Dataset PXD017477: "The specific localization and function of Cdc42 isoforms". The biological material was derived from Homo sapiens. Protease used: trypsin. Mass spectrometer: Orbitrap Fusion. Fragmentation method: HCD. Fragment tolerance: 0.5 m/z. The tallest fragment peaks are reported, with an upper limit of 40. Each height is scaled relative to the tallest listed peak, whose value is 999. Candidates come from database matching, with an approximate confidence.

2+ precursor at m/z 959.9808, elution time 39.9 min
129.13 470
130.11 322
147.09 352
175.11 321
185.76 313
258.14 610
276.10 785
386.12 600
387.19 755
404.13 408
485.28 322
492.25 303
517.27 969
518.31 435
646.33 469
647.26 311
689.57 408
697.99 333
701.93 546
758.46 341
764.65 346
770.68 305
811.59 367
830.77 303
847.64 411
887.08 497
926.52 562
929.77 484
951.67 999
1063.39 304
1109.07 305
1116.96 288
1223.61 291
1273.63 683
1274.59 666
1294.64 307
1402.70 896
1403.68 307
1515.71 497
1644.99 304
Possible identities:
#1 FTKDRYDSFIELQEK	almost certain, 99%
Modified residues: none
Precursor mass error: -0.1 ppm
Share of listed intensity explained: 47%
Bond coverage: 7 of 14
Source protein: Phenylalanine--tRNA ligase beta subunit (FARSB, Q9NSD9)
Observed mass: 1917.947 Da
Stretches of unproven order: F1-D4, R5-D7, S8-I10
Peak annotations:
129.13	y1-18
147.09	y1
276.10	y2
404.13	y3
492.25	b4
517.27	y4
518.31	y4 isotope
646.33	y5
701.93	b11^2+
758.46	b12^2+
926.52	b7
1273.63	b10
1274.59	b10 isotope
1402.70	b11
1403.68	b11 isotope
1515.71	b12